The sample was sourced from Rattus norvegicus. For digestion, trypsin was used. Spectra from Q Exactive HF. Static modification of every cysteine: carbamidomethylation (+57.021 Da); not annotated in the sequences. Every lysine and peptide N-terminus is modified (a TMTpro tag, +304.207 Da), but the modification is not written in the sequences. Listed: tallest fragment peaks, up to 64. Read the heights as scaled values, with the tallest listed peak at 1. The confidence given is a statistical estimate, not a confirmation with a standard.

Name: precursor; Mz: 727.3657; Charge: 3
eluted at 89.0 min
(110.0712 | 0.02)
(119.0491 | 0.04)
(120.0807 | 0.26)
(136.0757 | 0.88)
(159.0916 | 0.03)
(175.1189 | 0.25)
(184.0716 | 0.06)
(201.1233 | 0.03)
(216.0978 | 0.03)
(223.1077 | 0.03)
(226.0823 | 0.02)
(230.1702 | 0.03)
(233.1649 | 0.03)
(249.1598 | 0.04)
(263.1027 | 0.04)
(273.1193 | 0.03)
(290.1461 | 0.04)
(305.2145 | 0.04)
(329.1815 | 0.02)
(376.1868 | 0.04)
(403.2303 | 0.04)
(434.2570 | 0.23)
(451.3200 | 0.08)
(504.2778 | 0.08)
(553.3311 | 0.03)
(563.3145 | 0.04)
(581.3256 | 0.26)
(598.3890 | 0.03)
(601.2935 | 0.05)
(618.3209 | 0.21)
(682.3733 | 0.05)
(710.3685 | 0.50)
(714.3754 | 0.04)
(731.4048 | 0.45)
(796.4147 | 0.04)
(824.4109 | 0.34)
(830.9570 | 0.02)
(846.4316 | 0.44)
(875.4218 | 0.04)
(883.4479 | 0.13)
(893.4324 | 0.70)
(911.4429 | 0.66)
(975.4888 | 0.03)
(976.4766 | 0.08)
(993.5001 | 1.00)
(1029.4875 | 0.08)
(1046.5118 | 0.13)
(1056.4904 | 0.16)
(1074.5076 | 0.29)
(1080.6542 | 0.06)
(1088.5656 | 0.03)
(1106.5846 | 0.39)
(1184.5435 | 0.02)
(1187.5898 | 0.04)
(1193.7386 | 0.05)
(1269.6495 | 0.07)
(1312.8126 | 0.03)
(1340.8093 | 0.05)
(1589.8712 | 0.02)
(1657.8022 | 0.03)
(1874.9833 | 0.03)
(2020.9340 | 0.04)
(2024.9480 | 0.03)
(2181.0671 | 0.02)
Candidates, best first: {"EFENSYIFDINTIDR": "almost certain"}
Calculated monoisotopic mass: 2179.0758 Da
Intensity explained: 89%
Stretches of unproven order: none
Assignments:
(110.0712 | 0.02) "?"
(119.0491 | 0.04) "?"
(120.0807 | 0.26) "imm. F"
(136.0757 | 0.88) "imm. Y"
(159.0916 | 0.03) "?"
(175.1189 | 0.25) "y1"
(184.0716 | 0.06) "?"
(201.1233 | 0.03) "?"
(216.0978 | 0.03) "int. NT"
(223.1077 | 0.03) "?"
(226.0823 | 0.02) "?"
(230.1702 | 0.03) "?"
(233.1649 | 0.03) "?"
(249.1598 | 0.04) "?"
(263.1027 | 0.04) "int. FD"
(273.1193 | 0.03) "y2-NH3"
(290.1461 | 0.04) "y2"
(305.2145 | 0.04) "whole tag"
(329.1815 | 0.02) "int. INT"
(376.1868 | 0.04) "int. IFD"
(403.2303 | 0.04) "y3"
(434.2570 | 0.23) "b1"
(451.3200 | 0.08) "?"
(504.2778 | 0.08) "y4"
(553.3311 | 0.03) "a2"
(563.3145 | 0.04) "b2-H2O"
(581.3256 | 0.26) "b2"
(598.3890 | 0.03) "?"
(601.2935 | 0.05) "y5-NH3"
(618.3209 | 0.21) "y5"
(682.3733 | 0.05) "a3"
(710.3685 | 0.50) "b3"
(714.3754 | 0.04) "y6-NH3"
(731.4048 | 0.45) "y6"
(796.4147 | 0.04) "a4"
(824.4109 | 0.34) "b4"
(830.9570 | 0.02) "?"
(846.4316 | 0.44) "y7"
(875.4218 | 0.04) "?"
(883.4479 | 0.13) "a5"
(893.4324 | 0.70) "b5-H2O"
(911.4429 | 0.66) "b5"
(975.4888 | 0.03) "y8-H2O"
(976.4766 | 0.08) "y8-NH3"
(993.5001 | 1.00) "y8"
(1029.4875 | 0.08) "?"
(1046.5118 | 0.13) "a6"
(1056.4904 | 0.16) "b6-H2O"
(1074.5076 | 0.29) "b6"
(1080.6542 | 0.06) "?"
(1088.5656 | 0.03) "y9-H2O"
(1106.5846 | 0.39) "y9"
(1184.5435 | 0.02) "?"
(1187.5898 | 0.04) "b7"
(1193.7386 | 0.05) "?"
(1269.6495 | 0.07) "y10"
(1312.8126 | 0.03) "?"
(1340.8093 | 0.05) "?"
(1589.8712 | 0.02) "?"
(1657.8022 | 0.03) "?"
(1874.9833 | 0.03) "?"
(2020.9340 | 0.04) "?"
(2024.9480 | 0.03) "?"
(2181.0671 | 0.02) "?"